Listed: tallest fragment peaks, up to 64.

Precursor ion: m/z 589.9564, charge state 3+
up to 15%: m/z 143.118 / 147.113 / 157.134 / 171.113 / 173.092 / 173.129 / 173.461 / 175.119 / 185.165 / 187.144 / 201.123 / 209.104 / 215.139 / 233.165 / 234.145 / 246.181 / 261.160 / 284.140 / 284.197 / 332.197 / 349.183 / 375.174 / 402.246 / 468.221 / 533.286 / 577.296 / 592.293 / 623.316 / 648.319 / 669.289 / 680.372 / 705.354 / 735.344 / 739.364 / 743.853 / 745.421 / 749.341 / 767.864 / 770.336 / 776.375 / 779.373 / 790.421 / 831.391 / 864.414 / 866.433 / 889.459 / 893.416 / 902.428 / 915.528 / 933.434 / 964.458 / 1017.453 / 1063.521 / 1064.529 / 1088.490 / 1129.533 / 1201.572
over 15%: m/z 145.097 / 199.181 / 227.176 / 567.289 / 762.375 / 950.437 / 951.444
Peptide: HASTAVIADYFDKDSK
Confidence in the match: 99%
Alternatives: -
PTMs: none; Elemental formula: C78H118N20O27; Calculated mass: 1766.8475 Da; Intensity explained: 18%; Backbone bonds with an ion: 10 of 15; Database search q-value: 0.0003; Measured neutral mass: 1766.847 Da
Assignments:
* 147.113 = y1
* 234.145 = y2
* 592.293 = y5
* 739.364 = y6
* 902.428 = y7
* 1017.453 = y8
* 1088.490 = y9
* 1201.572 = y10
* 209.104 = b2
* 468.221 = b5
* 567.289 = b6
* 680.372 = b7
* 866.433 = b9
* 767.864 = b14++
Probable second peptide in the scan: IIGMGGALDSSR, charge 2, m/z 588.81; its peaks: y1 175.119, b2 227.176, b3 284.197, y3 349.183, y5 577.296, y7 705.354, y8 762.375, y9 893.416, y10 950.437, y11 1063.521

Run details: Protease: trypsin. Instrument used: Orbitrap Fusion. Fragmentation used: HCD.